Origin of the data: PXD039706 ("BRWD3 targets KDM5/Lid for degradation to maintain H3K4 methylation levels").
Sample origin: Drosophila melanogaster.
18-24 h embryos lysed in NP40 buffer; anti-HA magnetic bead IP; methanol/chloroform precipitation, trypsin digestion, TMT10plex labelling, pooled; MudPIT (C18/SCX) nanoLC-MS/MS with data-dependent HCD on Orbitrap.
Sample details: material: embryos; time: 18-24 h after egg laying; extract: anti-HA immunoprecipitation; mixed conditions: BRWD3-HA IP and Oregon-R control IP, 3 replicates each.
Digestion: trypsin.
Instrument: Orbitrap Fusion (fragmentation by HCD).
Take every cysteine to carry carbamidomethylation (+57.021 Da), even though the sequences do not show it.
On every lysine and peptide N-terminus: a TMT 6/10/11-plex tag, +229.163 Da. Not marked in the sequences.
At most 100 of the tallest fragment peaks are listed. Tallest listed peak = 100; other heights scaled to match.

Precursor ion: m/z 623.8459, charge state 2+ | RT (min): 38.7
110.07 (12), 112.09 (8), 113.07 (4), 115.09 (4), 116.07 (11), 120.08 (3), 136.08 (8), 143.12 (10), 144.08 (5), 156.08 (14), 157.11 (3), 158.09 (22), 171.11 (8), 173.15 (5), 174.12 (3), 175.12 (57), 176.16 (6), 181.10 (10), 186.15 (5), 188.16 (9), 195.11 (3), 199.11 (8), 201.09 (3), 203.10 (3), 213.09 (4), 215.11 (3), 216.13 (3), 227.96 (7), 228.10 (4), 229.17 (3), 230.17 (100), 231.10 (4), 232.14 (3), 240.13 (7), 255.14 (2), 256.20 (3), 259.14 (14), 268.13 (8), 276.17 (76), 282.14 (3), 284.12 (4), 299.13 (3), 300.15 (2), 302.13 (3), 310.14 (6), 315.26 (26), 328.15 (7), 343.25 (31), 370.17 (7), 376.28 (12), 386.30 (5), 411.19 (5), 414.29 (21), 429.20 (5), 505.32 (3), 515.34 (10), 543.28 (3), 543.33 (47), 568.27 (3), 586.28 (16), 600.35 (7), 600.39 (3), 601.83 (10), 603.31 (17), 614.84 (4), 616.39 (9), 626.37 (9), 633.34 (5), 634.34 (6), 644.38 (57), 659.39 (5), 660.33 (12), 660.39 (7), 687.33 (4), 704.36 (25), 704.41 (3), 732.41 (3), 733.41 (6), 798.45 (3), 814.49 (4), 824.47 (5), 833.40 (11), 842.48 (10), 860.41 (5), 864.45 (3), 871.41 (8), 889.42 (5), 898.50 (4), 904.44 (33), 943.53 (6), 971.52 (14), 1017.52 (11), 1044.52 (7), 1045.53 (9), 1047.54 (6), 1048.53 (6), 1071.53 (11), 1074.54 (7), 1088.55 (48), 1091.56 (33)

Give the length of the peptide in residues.
9 residues.

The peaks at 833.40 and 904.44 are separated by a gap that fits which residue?
Gap of 71.04 observed, consistent with residue mass 71.04 for alanine (A).

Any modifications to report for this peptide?
No, nothing to report.

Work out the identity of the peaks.
175.12,y1 +R
276.17,y2 +T
603.31,y5 +PTE
704.36,y6 +T
833.40,y7 +E
904.44,y8 +A
343.25,b1 +L
414.29,b2 +A
543.33,b3 +E
644.38,b4 +T
842.48,b6 +PT
971.52,b7 +E
157.11,y1-H2O
158.09,y1-NH3
259.14,y2-NH3
586.28,y5-NH3
687.33,y6-NH3
626.37,b4-H2O
824.47,b6-H2O
315.26,a1
386.30,a2
515.34,a3
616.39,a4
814.49,a6
943.53,a7
614.84,precursor-H2O²⁺
171.11,int. TP-CO
181.10,int. TP-H2O
199.11,int. TP
201.09,int. AE
203.10,int. ET-CO
213.09,int. ET-H2O
231.10,int. ET
282.14,int. TPT-H2O
284.12,int. AET-H2O
300.15,int. TPT
302.13,int. AET
310.14,int. ETP-H2O
328.15,int. ETP
429.20,int. ETPT
112.09,immonium R-NH3
230.17,tag ion

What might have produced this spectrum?
LAETPTETR
Confidence: 99%
Other contenders: nothing close